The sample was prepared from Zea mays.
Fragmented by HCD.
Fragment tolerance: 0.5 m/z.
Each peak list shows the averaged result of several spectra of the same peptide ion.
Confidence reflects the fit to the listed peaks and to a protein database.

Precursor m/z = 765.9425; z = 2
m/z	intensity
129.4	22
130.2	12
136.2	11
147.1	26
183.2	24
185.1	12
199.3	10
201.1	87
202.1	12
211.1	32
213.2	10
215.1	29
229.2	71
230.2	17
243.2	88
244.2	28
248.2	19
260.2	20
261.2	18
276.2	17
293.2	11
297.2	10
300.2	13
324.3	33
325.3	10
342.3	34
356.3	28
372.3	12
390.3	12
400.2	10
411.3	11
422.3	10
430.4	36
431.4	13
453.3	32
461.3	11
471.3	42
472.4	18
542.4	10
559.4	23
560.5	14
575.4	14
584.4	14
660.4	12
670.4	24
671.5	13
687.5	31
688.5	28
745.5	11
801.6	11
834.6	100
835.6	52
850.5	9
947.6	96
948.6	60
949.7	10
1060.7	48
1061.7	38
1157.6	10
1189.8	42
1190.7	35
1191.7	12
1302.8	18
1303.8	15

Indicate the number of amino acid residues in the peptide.
Peptide length = 13 residues.

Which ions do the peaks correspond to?
147.1,y1 +K
260.2,y2 +I
430.4,y4 +GL
559.4,y5 +E
687.5,y6 +Q
834.6,y7 +F
947.6,y8 +L
1060.7,y9 +I
1189.8,y10 +E
1302.8,y11 +I
229.2,b2 +EV
342.3,b3 +I
471.3,b4 +E
584.4,b5 +I
130.2,y1-NH3
243.2,y2-NH3
356.3,y3-NH3
542.4,y5-NH3
670.4,y6-NH3
211.1,b2-H2O
324.3,b3-H2O
453.3,b4-H2O
201.1,a2
431.4,y4 13C
472.4,b4 13C
671.5,y6-NH3 13C
835.6,y7 13C
948.6,y8 13C
1061.7,y9 13C
1190.7,y10 13C
1303.8,y11 13C

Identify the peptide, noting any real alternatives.
EVIEILFQEGLIK
Confidence: very strong, 99%
Other contenders: none

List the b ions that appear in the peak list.
b2, b3, b4 and b5.